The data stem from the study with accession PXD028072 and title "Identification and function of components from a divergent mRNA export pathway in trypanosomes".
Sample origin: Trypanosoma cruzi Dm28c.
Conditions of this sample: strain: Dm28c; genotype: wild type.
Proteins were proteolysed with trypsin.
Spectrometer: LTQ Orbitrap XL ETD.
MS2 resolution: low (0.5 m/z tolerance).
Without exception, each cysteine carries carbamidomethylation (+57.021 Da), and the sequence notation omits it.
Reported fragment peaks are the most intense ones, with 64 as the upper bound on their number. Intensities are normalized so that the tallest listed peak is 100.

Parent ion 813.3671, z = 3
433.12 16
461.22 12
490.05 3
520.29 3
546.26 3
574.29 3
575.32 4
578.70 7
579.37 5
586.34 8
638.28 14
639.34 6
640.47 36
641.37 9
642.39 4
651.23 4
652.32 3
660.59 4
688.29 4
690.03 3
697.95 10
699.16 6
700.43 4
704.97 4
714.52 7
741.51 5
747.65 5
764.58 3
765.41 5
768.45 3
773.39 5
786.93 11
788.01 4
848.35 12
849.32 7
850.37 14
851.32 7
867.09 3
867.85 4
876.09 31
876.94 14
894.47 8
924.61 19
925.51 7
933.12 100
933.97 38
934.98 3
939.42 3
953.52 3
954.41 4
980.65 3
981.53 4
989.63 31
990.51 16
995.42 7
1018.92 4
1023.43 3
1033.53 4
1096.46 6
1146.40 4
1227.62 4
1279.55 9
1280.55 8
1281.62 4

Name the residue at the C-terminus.
Y, that is, tyrosine.

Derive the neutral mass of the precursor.
2437.079 Da, i.e. (m/z − 1.00728) × 3.

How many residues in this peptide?
It contains 20 residues.

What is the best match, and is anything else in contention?
[-17.0265]-QADYINCPVDGPFKPDHYRY
Confidence: 0.99

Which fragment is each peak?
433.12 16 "a4"
461.22 12 "b4"
490.05 3 "?"
520.29 3 "?"
546.26 3 "a5"
574.29 3 "b5"
575.32 4 "?"
578.70 7 "?"
579.37 5 "?"
586.34 8 "?"
638.28 14 "y4"
639.34 6 "y4 13C"
640.47 36 "y10^2"
641.37 9 "?"
642.39 4 "?"
651.23 4 "?"
652.32 3 "?"
660.59 4 "?"
688.29 4 "b6"
690.03 3 "?"
697.95 10 "y11^2"
699.16 6 "?"
700.43 4 "?"
704.97 4 "?"
714.52 7 "?"
741.51 5 "?"
747.65 5 "?"
764.58 3 "?"
765.41 5 "?"
768.45 3 "?"
773.39 5 "?"
786.93 11 "?"
788.01 4 "?"
848.35 12 "b7"
849.32 7 "b7 13C"
850.37 14 "y6"
851.32 7 "y6 13C"
867.09 3 "?"
867.85 4 "?"
876.09 31 "y14^2"
876.94 14 "?"
894.47 8 "?"
924.61 19 "?"
925.51 7 "?"
933.12 100 "y15^2"
933.97 38 "?"
934.98 3 "?"
939.42 3 "?"
953.52 3 "?"
954.41 4 "?"
980.65 3 "?"
981.53 4 "?"
989.63 31 "y16^2"
990.51 16 "?"
995.42 7 "?"
1018.92 4 "?"
1023.43 3 "?"
1033.53 4 "?"
1096.46 6 "?"
1146.40 4 "?"
1227.62 4 "?"
1279.55 9 "y10"
1280.55 8 "y10 13C"
1281.62 4 "?"

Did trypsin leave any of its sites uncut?
1, located after R19.

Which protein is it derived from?
Adenosylhomocysteinase (TCDM_07587, V5B9M2), residues 418 to 437.

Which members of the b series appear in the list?
b4, b5, b6 and b7.